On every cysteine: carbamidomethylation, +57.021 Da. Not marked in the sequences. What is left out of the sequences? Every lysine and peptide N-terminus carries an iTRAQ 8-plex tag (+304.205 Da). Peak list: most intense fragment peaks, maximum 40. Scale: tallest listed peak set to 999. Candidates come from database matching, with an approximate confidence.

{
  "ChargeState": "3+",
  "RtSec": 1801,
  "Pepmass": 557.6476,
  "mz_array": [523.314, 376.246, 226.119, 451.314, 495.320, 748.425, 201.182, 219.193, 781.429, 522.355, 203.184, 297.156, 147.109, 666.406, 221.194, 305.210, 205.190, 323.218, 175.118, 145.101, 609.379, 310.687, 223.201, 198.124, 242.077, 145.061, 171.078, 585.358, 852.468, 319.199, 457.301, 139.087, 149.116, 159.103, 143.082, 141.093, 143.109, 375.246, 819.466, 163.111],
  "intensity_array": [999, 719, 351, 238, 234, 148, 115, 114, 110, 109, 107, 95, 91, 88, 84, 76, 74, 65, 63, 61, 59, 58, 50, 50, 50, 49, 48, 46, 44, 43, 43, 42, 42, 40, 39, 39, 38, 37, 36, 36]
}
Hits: {"AFPQAAN[Deamidated]GSAK": "99%"}
PTMs: deamidation on N7
Chemical formula: C60[13C]14H119N19[15N]2O22
Calculated monoisotopic mass: 1669.9249 Da
Share of listed intensity explained: 71%
Cleavages seen: 9 of 10
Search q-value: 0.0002
Peak labels:
internal AA: 143.082
internal GS: 145.061
internal PQ-CO: 198.124
internal PQ: 226.119
internal PQA: 297.156
whole tag: 305.210
b1: 376.246
y1: 451.314
a2: 495.320
y2: 522.355
b2: 523.314
y3: 609.379
y4: 666.406
b4: 748.425
y5: 781.429
b5: 819.466
y6: 852.468

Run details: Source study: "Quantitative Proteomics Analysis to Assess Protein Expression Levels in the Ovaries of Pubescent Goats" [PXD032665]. Species sampled: Capra hircus. The protease here was trypsin. Spectra from Q Exactive HF.